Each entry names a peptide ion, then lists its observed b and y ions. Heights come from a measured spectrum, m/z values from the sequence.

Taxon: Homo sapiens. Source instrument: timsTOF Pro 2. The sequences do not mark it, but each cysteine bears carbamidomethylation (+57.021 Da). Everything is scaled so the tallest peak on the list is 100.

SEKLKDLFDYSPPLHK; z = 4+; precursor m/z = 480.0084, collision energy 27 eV
284.172 43 y2
296.184 53 y5^2
397.256 38 y3
458.261 50 b4
494.309 100 y4
538.785 70 b9^2
586.356 13 b5
591.361 53 y5
663.832 47 b11^2
678.393 46 y6
701.383 46 b6
786.925 68 y13^2
814.467 47 b7
817.427 36 b14^2
956.484 43 y8
961.535 32 b8
1239.626 27 b10
1572.842 6 y13

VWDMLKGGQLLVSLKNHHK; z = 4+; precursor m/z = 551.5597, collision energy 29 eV
286.155 41 b2
387.204 27 b6^2
401.182 100 b3
535.274 39 y4
594.864 46 y10^2
658.893 55 y11^2
715.915 36 y13^2
773.401 48 b6
776.453 39 y6
779.962 23 y14^2
902.025 62 y16^2
959.538 37 y17^2
960.530 29 b17^2

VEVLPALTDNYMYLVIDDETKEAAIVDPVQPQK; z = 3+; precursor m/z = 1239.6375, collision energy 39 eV
229.118 85 b2
328.187 90 b3
441.271 90 b4
609.361 100 b6
722.445 69 b7
762.425 88 y14^2
811.431 56 y7
823.492 65 b8
1104.592 60 y20^2
1215.626 67 b11
1638.821 61 y29^2

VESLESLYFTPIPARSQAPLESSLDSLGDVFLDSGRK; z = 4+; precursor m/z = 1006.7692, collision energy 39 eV
429.234 76 b4
558.277 56 b5
562.294 69 y5
645.309 46 b6
758.393 65 b7
852.454 33 b15^2
921.456 70 b8
921.515 32 y8
995.518 74 b18^2
1036.542 70 y9
1068.525 67 b9
1093.564 7 y10
1161.085 61 y22^2
1165.107 17 b21^2
1169.573 15 b10
1266.625 100 b11
1274.654 89 y24^2
1293.680 86 y12
1379.709 36 b12
1409.711 38 b26^2

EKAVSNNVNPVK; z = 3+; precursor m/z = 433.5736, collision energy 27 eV
392.719 100 y7^2
629.325 66 b6
743.368 67 b7
784.431 37 y7
842.437 20 b8
871.463 93 y8
970.532 94 y9
1053.532 72 b10